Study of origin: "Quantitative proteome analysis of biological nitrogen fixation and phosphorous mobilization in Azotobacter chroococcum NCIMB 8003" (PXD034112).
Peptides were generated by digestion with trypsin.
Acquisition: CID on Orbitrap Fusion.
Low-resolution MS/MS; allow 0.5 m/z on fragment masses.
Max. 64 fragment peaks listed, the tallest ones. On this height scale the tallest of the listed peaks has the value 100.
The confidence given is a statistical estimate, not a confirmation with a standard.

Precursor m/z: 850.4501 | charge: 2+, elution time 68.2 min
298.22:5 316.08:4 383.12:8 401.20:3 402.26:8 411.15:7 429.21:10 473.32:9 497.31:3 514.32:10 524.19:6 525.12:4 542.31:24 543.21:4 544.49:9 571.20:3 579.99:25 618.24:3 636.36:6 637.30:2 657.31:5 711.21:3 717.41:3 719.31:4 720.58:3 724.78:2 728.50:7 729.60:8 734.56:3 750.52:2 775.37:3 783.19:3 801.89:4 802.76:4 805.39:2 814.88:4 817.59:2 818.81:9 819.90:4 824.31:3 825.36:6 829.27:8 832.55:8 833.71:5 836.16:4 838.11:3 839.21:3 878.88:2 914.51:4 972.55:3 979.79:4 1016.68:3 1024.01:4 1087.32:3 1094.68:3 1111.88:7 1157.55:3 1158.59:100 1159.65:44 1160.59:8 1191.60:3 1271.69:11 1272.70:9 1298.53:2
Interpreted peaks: {"402.26": "y4", "473.32": "y5", "544.49": "y6", "657.31": "y7", "728.50": "y8", "914.51": "y10", "1158.59": "y12", "579.99": "y12(2+)", "1271.69": "y13", "636.36": "y13(2+)", "750.52": "y15(2+)", "316.08": "b3", "429.21": "b4", "542.31": "b5", "972.55": "b9", "298.22": "b3-H2O", "411.15": "b4-H2O", "524.19": "b5-H2O", "401.20": "a4", "514.32": "a5", "543.21": "b5+i", "1159.65": "y12+i", "1272.70": "y13+i"}
Peptide: EADILPM[Oxidation]ADALAAGGLR
Estimated confidence: near certain
PTMs: oxidation on M7; Calculated monoisotopic mass: 1698.8611 Da; Bonds covered: 10 of 16; Stretches of unproven order: E1-A2, P6-M7, A8-D9, G14-R17